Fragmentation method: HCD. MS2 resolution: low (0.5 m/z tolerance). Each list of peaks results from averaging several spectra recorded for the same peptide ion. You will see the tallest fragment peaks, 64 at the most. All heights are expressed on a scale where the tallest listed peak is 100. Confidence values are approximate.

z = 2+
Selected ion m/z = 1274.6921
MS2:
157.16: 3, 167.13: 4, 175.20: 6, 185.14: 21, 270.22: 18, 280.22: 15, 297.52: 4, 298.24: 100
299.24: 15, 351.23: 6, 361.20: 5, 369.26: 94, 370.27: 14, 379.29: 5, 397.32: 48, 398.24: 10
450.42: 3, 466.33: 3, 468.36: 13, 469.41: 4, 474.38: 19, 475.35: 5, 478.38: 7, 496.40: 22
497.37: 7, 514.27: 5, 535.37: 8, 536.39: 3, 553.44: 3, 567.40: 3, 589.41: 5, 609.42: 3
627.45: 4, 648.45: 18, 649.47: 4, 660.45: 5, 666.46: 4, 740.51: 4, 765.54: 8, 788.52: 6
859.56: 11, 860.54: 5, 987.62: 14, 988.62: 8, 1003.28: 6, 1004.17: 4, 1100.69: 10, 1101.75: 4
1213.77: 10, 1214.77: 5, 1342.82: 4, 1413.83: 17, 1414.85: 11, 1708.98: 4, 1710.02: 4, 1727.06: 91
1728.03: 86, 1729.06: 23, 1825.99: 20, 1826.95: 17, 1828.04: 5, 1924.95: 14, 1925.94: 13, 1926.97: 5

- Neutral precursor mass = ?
  2547.370 Da [(m/z − 1.00728) × 2].

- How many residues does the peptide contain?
  It contains 24 residues.

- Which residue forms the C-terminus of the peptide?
  That is arginine (R).

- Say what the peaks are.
  175.20 = y1 +R; 361.20 = y2 +W; 474.38 = y3 +L; 589.41 = y4 +D; 660.45 = y5 +A; 788.52 = y6 +Q; 859.56 = y7 +A; 987.62 = y8 +Q; 1100.69 = y9 +L; 1213.77 = y10 +L; 1342.82 = y11 +E; 1413.83 = y12 +A; 1727.06 = y15 +PTD; 1825.99 = y16 +V; 1924.95 = y17 +V; 157.16 = y1-H2O; 1708.98 = y15-H2O; 475.35 = y3 iso1; 860.54 = y7 iso1; 988.62 = y8 iso1; 1101.75 = y9 iso1; 1214.77 = y10 iso1; 1414.85 = y12 iso1; 1728.03 = y15 iso1; 1826.95 = y16 iso1; 1925.94 = y17 iso1

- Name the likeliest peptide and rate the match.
  AALAPSIVVPTDAELLQAQADLWR (prob. 98%)

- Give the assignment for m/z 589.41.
  That's y4 at m/z 589.41, in other words the last 4 residues (DLWR), charge 1+.

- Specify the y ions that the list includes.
  y1, y2, y3, y4, y5, y6, y7, y8, y9, y10, y11, y12, y15, y16 and y17.